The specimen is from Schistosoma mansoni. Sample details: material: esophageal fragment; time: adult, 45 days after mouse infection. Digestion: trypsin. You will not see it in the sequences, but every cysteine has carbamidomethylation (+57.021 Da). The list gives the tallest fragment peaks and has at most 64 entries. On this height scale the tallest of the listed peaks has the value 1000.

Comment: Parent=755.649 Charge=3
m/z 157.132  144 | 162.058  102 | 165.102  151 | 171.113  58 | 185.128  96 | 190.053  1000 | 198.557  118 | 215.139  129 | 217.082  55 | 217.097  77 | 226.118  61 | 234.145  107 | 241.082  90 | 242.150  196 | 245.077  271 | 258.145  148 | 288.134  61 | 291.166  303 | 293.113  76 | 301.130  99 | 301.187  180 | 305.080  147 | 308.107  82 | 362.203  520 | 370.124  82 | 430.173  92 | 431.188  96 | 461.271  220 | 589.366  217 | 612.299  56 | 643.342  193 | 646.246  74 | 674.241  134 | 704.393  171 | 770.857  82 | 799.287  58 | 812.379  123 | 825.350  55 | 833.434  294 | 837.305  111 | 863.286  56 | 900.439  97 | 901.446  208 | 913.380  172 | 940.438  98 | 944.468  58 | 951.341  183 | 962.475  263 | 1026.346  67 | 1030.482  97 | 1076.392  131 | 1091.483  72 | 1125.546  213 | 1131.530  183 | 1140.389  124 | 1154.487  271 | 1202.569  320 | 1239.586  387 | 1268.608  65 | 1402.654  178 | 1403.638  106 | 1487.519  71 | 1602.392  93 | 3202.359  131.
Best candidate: [Acetyl]-M[Oxidation]DEYEHYNYEEDKVAGSK
Chance of being right: 99%
Close rivals: -
Calculated mass: 2263.9216 Da; Bonds covered: 13 of 17; Observed mass: 2263.925 Da
Assigned peaks:
m/z 157.132  144 none | 162.058  102 a1 | 165.102  151 none | 171.113  58 int VA | 185.128  96 none | 190.053  1000 b1 | 198.557  118 none | 215.139  129 none | 217.082  55 int DE-CO | 217.097  77 none | 226.118  61 none | 234.145  107 y2 | 241.082  90 b2-CH4SO | 242.150  196 none | 245.077  271 int DE | 258.145  148 none | 288.134  61 none | 291.166  303 y3 | 293.113  76 int EY | 301.130  99 int HY | 301.187  180 none | 305.080  147 b2 | 308.107  82 none | 362.203  520 y4 | 370.124  82 b3-CH4SO | 430.173  92 int YEH | 431.188  96 none | 461.271  220 y5 | 589.366  217 y6 | 612.299  56 none | 643.342  193 none | 646.246  74 none | 674.241  134 none | 704.393  171 y7 | 770.857  82 none | 799.287  58 b6-CH4SO | 812.379  123 none | 825.350  55 none | 833.434  294 y8 | 837.305  111 none | 863.286  56 b6 | 900.439  97 none | 901.446  208 none | 913.380  172 none | 940.438  98 none | 944.468  58 y9-H2O | 951.341  183 none | 962.475  263 y9 | 1026.346  67 b7 | 1030.482  97 none | 1076.392  131 b8-CH4SO | 1091.483  72 none | 1125.546  213 y10 | 1131.530  183 none | 1140.389  124 b8 | 1154.487  271 none | 1202.569  320 none | 1239.586  387 y11 | 1268.608  65 none | 1402.654  178 y12 | 1403.638  106 none | 1487.519  71 none | 1602.392  93 none | 3202.359  131 none.